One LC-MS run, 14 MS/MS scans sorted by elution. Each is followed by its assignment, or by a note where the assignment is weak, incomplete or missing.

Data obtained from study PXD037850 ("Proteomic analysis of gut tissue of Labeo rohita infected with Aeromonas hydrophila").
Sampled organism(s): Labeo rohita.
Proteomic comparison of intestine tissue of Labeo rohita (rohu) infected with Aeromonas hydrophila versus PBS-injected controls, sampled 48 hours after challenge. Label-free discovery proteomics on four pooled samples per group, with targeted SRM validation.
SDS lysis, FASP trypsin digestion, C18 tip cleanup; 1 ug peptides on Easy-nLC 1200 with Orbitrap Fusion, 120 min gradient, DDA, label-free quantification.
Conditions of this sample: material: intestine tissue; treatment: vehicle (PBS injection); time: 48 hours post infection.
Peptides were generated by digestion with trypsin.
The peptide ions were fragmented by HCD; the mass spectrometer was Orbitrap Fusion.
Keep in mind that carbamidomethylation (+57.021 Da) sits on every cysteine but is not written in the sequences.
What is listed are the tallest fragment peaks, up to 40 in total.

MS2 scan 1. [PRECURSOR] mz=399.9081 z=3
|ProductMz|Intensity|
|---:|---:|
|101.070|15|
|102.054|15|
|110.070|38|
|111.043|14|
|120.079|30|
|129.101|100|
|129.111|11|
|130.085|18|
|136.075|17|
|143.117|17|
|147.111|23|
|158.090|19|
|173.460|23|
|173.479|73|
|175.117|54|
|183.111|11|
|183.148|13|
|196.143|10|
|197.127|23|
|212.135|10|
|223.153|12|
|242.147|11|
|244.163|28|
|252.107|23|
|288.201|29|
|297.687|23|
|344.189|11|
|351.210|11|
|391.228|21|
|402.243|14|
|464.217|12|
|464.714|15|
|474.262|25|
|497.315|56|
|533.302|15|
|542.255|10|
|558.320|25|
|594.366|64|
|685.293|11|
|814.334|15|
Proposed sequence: KFASVAPPRPK, probability 90%
Calculated mass: 1196.7030 Da
Ion assignments:
147.111  y_1 +K
244.163  y_2 +P
497.315  y_4 +PR
594.366  y_5 +P
297.687  y_5++
533.302  b_5
129.101  y_1-H2O
130.085  y_1-NH3
351.210  internal-PPR
120.079  immonium F
129.111  immonium R

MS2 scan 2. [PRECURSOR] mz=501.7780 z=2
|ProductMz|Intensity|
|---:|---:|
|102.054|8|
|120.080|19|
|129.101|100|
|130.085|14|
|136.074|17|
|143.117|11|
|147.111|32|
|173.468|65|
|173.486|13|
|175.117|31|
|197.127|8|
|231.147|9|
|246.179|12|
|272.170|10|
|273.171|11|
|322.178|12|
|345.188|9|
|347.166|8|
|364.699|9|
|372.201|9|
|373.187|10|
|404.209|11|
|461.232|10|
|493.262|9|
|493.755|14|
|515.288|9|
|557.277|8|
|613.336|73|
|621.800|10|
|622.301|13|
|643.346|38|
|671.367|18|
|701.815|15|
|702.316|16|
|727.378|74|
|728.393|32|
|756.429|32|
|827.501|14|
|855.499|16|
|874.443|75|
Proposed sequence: KFNPNNLR, probability 90%
Calculated mass: 1001.5407 Da
Ion assignments:
175.117  y_1 +R
613.336  y_5
727.378  y_6 +N
874.443  y_7 +F
372.201  b_3-H2O
373.187  b_3-NH3
493.262  precursor-NH3++
120.080  immonium F

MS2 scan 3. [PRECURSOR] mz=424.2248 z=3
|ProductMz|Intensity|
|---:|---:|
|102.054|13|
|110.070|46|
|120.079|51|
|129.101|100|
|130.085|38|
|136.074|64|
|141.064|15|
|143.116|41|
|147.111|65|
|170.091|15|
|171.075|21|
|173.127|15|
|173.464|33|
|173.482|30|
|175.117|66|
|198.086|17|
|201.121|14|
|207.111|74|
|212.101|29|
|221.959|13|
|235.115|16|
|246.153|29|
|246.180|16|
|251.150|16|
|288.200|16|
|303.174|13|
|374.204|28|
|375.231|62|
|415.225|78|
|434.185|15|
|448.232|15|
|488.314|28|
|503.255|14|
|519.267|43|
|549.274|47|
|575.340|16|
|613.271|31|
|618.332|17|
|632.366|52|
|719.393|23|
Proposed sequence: no confident match

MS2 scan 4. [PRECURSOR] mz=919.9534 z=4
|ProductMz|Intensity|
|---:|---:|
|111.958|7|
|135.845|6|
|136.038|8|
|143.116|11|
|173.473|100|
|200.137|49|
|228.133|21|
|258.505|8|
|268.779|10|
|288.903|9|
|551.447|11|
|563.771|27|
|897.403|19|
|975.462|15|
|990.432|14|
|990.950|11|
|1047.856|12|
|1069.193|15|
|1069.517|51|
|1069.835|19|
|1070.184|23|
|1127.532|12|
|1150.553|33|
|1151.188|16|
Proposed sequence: unidentified

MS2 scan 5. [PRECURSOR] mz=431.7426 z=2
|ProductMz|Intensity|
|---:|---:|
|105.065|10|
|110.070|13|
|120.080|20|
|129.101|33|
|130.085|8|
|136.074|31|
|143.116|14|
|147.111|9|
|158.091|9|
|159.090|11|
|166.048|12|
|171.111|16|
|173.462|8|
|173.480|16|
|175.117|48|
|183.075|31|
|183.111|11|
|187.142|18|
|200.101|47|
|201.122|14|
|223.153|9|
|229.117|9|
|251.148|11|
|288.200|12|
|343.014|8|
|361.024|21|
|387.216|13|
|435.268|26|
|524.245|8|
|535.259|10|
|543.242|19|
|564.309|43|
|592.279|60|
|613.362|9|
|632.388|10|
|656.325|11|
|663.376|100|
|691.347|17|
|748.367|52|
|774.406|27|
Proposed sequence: AQVEFIR, probability 95%
Calculated mass: 861.4709 Da
Ion assignments:
175.117  y_1 +R
288.200  y_2 +I
435.268  y_3 +F
564.309  y_4 +E
663.376  y_5 +V
200.101  b_2 +AQ
158.091  y_1-NH3
774.406  y_6-NH3
387.216  y_6-H2O++
183.075  b_2-NH3
201.122  internal-VE-CO
229.117  internal-VE
120.080  immonium F

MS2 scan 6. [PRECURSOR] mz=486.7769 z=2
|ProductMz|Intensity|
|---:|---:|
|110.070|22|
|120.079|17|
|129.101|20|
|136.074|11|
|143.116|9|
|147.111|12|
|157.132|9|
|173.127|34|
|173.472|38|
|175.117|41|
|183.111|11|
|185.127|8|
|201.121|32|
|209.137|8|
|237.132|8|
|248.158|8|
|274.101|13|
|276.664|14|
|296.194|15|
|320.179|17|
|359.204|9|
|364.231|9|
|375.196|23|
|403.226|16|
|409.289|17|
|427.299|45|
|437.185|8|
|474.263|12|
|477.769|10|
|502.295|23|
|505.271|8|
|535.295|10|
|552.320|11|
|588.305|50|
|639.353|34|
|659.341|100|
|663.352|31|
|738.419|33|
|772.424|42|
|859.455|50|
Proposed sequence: LSIANVAER, probability 99%
Calculated mass: 971.5400 Da
Ion assignments:
175.117  y_1 +R
375.196  y_3 +AE
474.263  y_4 +V
588.305  y_5 +N
659.341  y_6 +A
772.424  y_7 +I
859.455  y_8 +S
201.121  b_2 +LS
183.111  b_2-H2O
296.194  b_3-H2O
173.127  a_2
477.769  precursor-H2O++
157.132  internal-IA-CO
185.127  internal-IA

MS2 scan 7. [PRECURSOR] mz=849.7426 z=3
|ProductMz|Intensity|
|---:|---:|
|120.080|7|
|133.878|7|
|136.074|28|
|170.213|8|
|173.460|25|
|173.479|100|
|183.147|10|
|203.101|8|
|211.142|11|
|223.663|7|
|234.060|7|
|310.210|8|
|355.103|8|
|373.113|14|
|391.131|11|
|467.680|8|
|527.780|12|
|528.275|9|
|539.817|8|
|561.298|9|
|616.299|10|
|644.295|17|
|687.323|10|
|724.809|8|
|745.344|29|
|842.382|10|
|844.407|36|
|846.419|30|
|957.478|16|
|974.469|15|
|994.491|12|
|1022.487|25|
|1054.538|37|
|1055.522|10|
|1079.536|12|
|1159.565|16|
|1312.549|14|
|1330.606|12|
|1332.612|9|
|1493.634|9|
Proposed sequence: ETCLGQTRPATDYPLVTPNEER, probability 90%
Calculated mass: 2546.2071 Da
Ion assignments:
644.295  y_5
745.344  y_6 +T
844.407  y_7 +V
1054.538  y_9 +PL
527.780  y_9++
391.131  b_3 +ETC
1330.606  b_12
373.113  b_3-H2O
203.101  a_2
310.210  internal-PLV
136.074  immonium Y

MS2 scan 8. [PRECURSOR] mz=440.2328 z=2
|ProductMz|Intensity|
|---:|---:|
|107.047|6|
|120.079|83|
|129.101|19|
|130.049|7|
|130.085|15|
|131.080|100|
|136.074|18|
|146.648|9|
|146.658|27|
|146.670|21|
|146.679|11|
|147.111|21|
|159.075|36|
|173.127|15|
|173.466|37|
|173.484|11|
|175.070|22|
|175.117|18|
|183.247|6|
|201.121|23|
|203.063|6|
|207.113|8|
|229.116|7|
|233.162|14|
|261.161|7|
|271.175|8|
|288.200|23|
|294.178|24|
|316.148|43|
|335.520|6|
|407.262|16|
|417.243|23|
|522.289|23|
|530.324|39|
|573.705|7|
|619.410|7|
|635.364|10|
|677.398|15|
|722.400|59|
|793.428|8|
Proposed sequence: DSFIEIR, probability 85%; else none of these, probability 15%
Calculated mass: 878.4498 Da
Ion assignments:
175.117  y_1 +R
288.200  y_2 +I
417.243  y_3 +E
530.324  y_4 +I
677.398  y_5 +F
203.063  b_2 +DS
271.175  y_2-NH3
175.070  a_2
120.079  immonium F

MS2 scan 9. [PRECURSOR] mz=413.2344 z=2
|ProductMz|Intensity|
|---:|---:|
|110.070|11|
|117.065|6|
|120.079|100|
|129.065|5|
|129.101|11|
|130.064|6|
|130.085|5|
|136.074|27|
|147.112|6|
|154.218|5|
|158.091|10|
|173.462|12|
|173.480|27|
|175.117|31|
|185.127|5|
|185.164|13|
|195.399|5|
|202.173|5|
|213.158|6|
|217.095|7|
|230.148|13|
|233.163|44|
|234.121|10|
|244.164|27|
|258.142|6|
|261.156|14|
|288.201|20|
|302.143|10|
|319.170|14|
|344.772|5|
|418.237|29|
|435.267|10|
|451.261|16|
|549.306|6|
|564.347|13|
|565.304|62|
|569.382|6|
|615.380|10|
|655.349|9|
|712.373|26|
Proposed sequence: LFFVGSR, probability 90%
Calculated mass: 824.4545 Da
Ion assignments:
175.117  y_1 +R
319.170  y_3 +GS
418.237  y_4 +V
565.304  y_5 +F
712.373  y_6 +F
261.156  b_2 +LF
158.091  y_1-NH3
302.143  y_3-NH3
233.163  a_2
120.079  immonium F

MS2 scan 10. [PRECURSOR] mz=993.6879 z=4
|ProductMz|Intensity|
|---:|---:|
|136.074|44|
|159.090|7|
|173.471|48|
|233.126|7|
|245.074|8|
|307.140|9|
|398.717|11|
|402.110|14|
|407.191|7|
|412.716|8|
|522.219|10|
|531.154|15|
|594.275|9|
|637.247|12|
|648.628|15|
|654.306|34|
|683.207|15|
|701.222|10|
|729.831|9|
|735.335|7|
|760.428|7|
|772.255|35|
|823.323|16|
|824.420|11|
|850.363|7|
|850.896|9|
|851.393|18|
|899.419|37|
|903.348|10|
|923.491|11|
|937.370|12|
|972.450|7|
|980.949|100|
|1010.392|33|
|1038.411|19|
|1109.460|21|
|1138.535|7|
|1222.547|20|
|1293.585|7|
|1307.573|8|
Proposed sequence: none found

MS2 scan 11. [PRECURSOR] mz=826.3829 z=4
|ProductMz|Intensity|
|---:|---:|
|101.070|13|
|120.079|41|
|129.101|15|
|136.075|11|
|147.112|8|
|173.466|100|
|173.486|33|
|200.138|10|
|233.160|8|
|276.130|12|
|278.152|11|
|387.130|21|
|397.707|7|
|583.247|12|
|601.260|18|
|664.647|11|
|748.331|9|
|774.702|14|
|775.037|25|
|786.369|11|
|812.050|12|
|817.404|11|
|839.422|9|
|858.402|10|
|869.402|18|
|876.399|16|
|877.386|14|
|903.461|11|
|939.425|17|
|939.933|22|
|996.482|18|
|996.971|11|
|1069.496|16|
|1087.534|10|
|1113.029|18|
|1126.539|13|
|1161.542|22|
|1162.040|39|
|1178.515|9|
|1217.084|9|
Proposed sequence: no peptide assigned

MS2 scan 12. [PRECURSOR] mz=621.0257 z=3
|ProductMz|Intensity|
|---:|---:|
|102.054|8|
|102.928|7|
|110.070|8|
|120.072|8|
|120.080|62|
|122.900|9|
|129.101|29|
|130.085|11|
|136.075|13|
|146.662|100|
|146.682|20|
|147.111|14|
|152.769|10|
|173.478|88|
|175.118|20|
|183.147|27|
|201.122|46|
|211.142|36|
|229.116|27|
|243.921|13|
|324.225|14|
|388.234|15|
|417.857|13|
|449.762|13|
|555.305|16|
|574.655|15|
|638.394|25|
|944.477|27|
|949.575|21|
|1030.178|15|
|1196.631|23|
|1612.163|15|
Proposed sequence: EVLPLISCPTLIIHGAK, probability 90%
Calculated mass: 1860.0543 Da
Ion assignments:
147.111  y_1 +K
638.394  y_6
949.575  y_9 +PTL
555.305  y_10++ +C
1196.631  y_11 +S
229.116  b_2 +EV
129.101  y_1-H2O
130.085  y_1-NH3
102.054  a_1
201.122  a_2
324.225  internal-LPL
110.070  immonium H

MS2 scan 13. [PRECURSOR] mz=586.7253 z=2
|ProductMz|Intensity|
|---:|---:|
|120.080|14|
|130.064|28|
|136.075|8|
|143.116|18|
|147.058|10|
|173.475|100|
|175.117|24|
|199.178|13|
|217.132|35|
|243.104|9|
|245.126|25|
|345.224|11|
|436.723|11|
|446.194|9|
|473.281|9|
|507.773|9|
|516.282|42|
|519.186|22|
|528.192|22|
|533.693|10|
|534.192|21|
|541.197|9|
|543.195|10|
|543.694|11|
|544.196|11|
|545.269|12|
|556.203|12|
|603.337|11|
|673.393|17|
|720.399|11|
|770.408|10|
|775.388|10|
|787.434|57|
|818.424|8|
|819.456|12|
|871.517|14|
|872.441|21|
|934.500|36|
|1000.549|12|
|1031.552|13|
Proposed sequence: none found

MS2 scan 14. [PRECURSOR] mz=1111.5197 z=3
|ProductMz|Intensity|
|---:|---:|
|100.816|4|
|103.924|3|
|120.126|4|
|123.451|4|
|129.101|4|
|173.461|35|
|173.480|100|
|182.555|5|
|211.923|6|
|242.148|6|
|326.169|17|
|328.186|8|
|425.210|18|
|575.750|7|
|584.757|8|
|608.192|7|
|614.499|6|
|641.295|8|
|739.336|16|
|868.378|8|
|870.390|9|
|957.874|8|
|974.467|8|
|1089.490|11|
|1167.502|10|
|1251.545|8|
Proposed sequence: CPSPPSIENGQLVDVPLDYYDYSQAVSYR, probability 60%; else none of these, probability 40%
Ion assignments:
425.210  y_3 +SYR
1251.545  y_10
870.390  y_14++
739.336  b_7
868.378  b_8 +E
1167.502  b_11 +NGQ
326.169  internal-PLD